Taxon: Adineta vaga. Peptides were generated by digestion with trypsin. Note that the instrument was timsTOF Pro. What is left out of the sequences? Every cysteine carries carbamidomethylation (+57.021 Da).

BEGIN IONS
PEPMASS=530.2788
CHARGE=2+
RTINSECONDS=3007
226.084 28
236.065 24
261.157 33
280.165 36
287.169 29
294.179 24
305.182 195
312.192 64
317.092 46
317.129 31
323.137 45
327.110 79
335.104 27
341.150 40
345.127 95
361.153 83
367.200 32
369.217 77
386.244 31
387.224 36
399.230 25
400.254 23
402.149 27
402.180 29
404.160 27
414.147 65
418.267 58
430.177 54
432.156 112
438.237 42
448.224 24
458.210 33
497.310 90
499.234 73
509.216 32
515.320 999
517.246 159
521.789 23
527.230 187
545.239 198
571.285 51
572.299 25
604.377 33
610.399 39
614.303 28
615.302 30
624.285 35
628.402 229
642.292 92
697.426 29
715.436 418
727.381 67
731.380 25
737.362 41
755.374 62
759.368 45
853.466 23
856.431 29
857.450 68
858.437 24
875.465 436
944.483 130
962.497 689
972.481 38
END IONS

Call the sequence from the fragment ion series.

The precursor m/z of 530.2788 at charge 2+ translates to a neutral mass of 1058.543 Da.

Here is the y series, read from the C-terminus and starting from water plus a proton (19.018):
y 305.182: +286.164 = a gap of unknown composition
y 418.267: +113.085 = L/I
y 515.320: +97.053 = P
y 628.402: +113.082 = L/I
y 715.436: +87.034 = S
y 875.465: +160.029 = C(+57.02)
y 962.497: +87.032 = S
Remaining mass between the last y ion and MH+: 97.05 = P

b ions in order from the N-terminus, measured from a proton (1.007):
b 345.127: +344.120 = a gap of unknown composition
b 432.156: +87.029 = S
b 545.239: +113.083 = L/I
b 642.292: +97.053 = P
b 755.374: +113.082 = L/I
b 856.431: +101.057 = T
The last b ion falls 185.11 short of MH+ minus water, which corresponds to a mass that would fit G + K

The steps fix PSCSLPLT[185.11 Da], where a mass stands for residues that they leave open. L = Leu or Ile.

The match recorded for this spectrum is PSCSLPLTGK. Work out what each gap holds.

The gap of 185.11 is GK, calculated 185.116.
Total: 1058.543 Da calculated, 1058.543 Da from the precursor.

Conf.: very high
Explained peaks: {"y3-H2O": 287.169, "int(PLT-H2O)": 294.179, "y3": 305.182, "int(PLT)": 312.192, "int(SCS-H2O)": 317.092, "a3": 317.129, "b3-H2O": 327.110, "int(SCS)": 335.104, "b3": 345.127, "int(CSL)": 361.153, "y4-H2O": 400.254, "a4": 404.160, "b4-H2O": 414.147, "y4": 418.267, "b4": 432.156, "y8^2+": 438.237, "int(CSLP)": 458.210, "y5-H2O": 497.310, "y5": 515.320, "a5": 517.246, "b5-H2O": 527.230, "b5": 545.239, "y6-H2O": 610.399, "b6-H2O": 624.285, "y6": 628.402, "b6": 642.292, "y7-H2O": 697.426, "y7": 715.436, "a7": 727.381, "b7-H2O": 737.362, "b7": 755.374, "b8": 856.431, "y8-H2O": 857.450, "y8-NH3": 858.437, "y8": 875.465, "y9-H2O": 944.483, "y9": 962.497}